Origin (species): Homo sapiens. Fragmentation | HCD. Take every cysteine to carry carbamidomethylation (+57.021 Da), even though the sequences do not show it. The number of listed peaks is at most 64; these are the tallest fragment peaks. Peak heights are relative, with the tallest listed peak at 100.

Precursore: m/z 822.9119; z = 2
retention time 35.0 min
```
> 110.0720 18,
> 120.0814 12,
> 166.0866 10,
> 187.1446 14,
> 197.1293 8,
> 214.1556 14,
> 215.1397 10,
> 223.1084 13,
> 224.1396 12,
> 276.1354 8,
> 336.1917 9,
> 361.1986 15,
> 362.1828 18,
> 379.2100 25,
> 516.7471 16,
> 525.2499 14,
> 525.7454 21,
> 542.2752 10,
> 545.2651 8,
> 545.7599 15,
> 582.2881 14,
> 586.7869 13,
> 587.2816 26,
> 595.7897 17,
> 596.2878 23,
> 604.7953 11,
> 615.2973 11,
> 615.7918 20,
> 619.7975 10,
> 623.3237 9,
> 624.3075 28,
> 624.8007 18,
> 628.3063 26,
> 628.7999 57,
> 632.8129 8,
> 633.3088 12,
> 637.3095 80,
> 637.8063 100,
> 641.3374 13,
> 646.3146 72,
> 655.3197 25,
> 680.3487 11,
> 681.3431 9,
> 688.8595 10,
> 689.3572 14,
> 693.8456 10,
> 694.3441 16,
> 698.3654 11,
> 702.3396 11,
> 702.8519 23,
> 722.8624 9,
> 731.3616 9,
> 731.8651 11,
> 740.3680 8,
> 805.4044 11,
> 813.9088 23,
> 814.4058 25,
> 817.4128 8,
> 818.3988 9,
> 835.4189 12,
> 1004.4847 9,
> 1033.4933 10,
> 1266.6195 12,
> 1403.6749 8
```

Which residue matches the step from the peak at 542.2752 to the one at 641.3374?
Gap: 99.0622 | Match: valine (V) | Residue mass: 99.0684

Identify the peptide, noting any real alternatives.
1. QLHYVGHSQGTTIGF (very strong)

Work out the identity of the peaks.
110.07: Imm-H
120.08: Imm-F
166.09: y_1
187.14: int TI-CO
197.13: int TI-H2O
214.16: a_2
215.14: int TI
223.11: y_2
224.14: b_2-H2O
336.19: y_3
361.20: b_3-H2O
362.18: b_3-NH3
379.21: b_3
525.25: b_4-NH3
542.28: b_4
545.27: b_10-H2O²⁺
545.76: b_10-NH3²⁺
595.79: b_11-H2O²⁺
596.29: b_11-NH3²⁺
604.80: b_11²⁺
623.32: b_5-H2O
624.31: b_5-NH3
624.80: y_12-H2O²⁺
641.34: b_5
646.31: b_12-H2O²⁺
655.32: b_12²⁺
680.35: b_6-H2O
681.34: b_6-NH3
698.37: b_6
702.34: y_13²⁺
702.85: b_13-H2O²⁺
731.36: b_14-H2O²⁺
731.87: b_14-NH3²⁺
740.37: b_14²⁺
813.91: precursor-H2O²⁺
814.41: precursor-NH3²⁺
817.41: b_7-H2O
818.40: b_7-NH3
835.42: b_7
1004.48: y_10
1033.49: b_9-NH3
1266.62: y_12
1403.67: y_13

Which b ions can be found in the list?
b3, b4, b5, b6, b7, b11, b12 and b14.

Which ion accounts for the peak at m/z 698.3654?
The peak at m/z 698.3654 is assigned to b_6, which represents the first 6 residues (QLHYVG), charge 1+.

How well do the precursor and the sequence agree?
The error is +2.2 ppm, given a calculated m/z of 822.9101.